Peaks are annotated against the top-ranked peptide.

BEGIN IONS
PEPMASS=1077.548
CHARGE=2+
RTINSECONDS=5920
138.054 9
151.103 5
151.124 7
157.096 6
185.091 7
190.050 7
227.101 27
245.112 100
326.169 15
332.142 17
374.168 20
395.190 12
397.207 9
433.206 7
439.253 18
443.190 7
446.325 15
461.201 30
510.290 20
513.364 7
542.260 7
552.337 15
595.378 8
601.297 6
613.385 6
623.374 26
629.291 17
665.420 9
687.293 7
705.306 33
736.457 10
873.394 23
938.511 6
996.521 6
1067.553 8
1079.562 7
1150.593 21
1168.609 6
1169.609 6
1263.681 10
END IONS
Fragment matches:
* 157.096 = internal-SP-CO
* 185.091 = internal-SP
* 227.101 = y2-H2O
* 245.112 = y2
* 326.169 = internal-PVE
* 332.142 = y3
* 374.168 = internal-PEF
* 395.190 = internal-PAPE
* 397.207 = b4
* 439.253 = internal-PVEL
* 461.201 = y4-H2O
* 510.290 = b5
* 542.260 = internal-PAPEF
* 552.337 = internal-PVELI
* 595.378 = a6
* 623.374 = b6
* 629.291 = internal-PAPEFS
* 665.420 = internal-PVELIL
* 687.293 = y6-H2O
* 705.306 = y6
* 736.457 = b7
* 873.394 = y8
* 938.511 = b9
* 1067.553 = b10
* 1150.593 = b11-H2O
* 1168.609 = b11
* 1169.609 = b11 iso1
* 1263.681 = b12-H2O
Putative peptide: APVELILSDETLPAPEFSPE
ID confidence: 0.99
PTMs: none
Formula: C98H152N20O34
Share of listed intensity explained: 85%
Protein's organism: Homo sapiens
Neutral mass: 2153.081 Da

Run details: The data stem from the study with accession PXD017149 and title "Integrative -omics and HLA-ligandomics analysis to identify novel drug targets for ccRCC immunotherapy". organism=Homo sapiens. The sample: material: tumor tissue; clinical group: clear cell renal cell carcinoma; extract: HLA class II peptides (Tü39 and L243 immunoprecipitation). The peptides were analyzed without enzymatic digestion. Which instrument and fragmentation? LTQ Orbitrap and HCD.